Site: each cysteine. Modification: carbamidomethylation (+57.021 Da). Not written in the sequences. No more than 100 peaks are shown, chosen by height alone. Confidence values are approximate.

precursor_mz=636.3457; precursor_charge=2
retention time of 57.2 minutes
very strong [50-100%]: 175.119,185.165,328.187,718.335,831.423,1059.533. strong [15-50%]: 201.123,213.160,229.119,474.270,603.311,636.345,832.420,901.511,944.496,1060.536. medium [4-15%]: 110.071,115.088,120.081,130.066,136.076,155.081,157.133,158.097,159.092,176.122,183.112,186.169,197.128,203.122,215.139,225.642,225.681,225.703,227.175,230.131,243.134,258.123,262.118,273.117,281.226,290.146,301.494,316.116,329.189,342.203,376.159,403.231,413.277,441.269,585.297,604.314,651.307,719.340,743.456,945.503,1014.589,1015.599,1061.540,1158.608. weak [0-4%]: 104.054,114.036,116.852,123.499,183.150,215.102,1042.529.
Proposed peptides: {"LVDLLDEAIDR": 0.99}
Modified residues: none | Calculated mass: 1270.6769 Da | Mass error: -0.0 ppm | Intensity explained: 73% | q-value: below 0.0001 | Measured neutral mass: 1270.677 Da | Residues whose order the peaks leave open: none
Matched peaks:
- 175.119: y1
- 290.146: y2
- 403.231: y3
- 474.270: y4
- 603.311: y5
- 718.335: y6
- 831.423: y7
- 1059.533: y9
- 1158.608: y10
- 213.160: b2
- 328.187: b3
- 441.269: b4
- 273.117: y2-17
- 585.297: y5-18
- 185.165: a2
- 413.277: a4
- 636.345: prec^2
- 201.123: int. DL-28
- 215.102: int. VD
- 227.175: int. LL
- 229.119: int. DL
- 316.116: int. DEA
- 342.203: int. DLL
- 176.122: y1 isotope
- 186.169: a2 isotope
- 329.189: b3 isotope
- 604.314: y5 isotope
- 719.340: y6 isotope
- 832.420: y7 isotope
- 1060.536: y9 isotope
- 1061.540: y9 2nd isotope

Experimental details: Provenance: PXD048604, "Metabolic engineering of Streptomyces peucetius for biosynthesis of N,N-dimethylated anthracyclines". Species sampled: Streptomyces peucetius subsp. caesius. Protease: trypsin. The fragmentation method was HCD, and the measurements were made on Q Exactive HF.